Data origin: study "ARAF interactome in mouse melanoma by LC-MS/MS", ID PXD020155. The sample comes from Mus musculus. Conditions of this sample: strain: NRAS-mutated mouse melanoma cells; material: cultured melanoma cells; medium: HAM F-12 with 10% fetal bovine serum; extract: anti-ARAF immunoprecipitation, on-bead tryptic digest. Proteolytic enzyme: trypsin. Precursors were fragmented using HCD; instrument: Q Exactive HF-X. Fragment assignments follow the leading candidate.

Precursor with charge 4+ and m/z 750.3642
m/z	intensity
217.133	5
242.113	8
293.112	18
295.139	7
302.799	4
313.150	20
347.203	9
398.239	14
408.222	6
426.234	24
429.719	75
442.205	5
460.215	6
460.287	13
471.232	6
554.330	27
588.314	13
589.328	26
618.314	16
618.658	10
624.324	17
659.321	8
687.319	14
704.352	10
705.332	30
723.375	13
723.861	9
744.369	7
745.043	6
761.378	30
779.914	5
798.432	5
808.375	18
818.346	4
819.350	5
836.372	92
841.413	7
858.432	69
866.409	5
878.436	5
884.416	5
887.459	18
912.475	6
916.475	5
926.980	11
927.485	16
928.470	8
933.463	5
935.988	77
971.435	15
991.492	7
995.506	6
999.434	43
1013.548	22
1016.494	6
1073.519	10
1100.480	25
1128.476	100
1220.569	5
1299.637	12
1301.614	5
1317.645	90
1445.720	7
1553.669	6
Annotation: 242.113 -> PGS internal | 293.112 -> YE internal | 313.150 -> PGSA internal | 347.203 -> y3 | 426.234 -> PGSAL internal | 429.719 -> y8²⁺ | 460.215 -> PFGGT internal | 460.287 -> y4 | 471.232 -> b4 | 554.330 -> PGSALK internal | 589.328 -> y5 | 624.324 -> y19³⁺ | 659.321 -> y13²⁺ | 687.319 -> b6-H2O | 704.352 -> y6 | 705.332 -> b6 | 723.375 -> y14²⁺ | 761.378 -> y7 | 779.914 -> y15²⁺ | 808.375 -> a7 | 819.350 -> b7-NH3 | 836.372 -> b7 | 841.413 -> b15²⁺ | 858.432 -> y8 | 887.459 -> y18²⁺ | 926.980 -> y19-H2O²⁺ | 927.485 -> y19-NH3²⁺ | 935.988 -> y19²⁺ | 971.435 -> a8 | 991.492 -> y20-H2O²⁺ | 999.434 -> b8 | 1016.494 -> y10 | 1073.519 -> y11 | 1100.480 -> a9 | 1128.476 -> b9 | 1299.637 -> y13-H2O | 1317.645 -> y13 | 1445.720 -> y14
Shortlist: {"DRQAFSMYEPGSALKPFGGTPGDELATR": "very high"}
Theoretical neutral mass: 2997.4291 Da
Precursor mass error: -0.5 ppm
Matched intensity: 84%
Bond coverage: 17 of 27
Source protein: ARF GTPase-activating protein GIT1 (Git1, Q68FF6)
Protein positions: 512-539
Protein's organism: Mus musculus
Precursor neutral mass: 2997.428 Da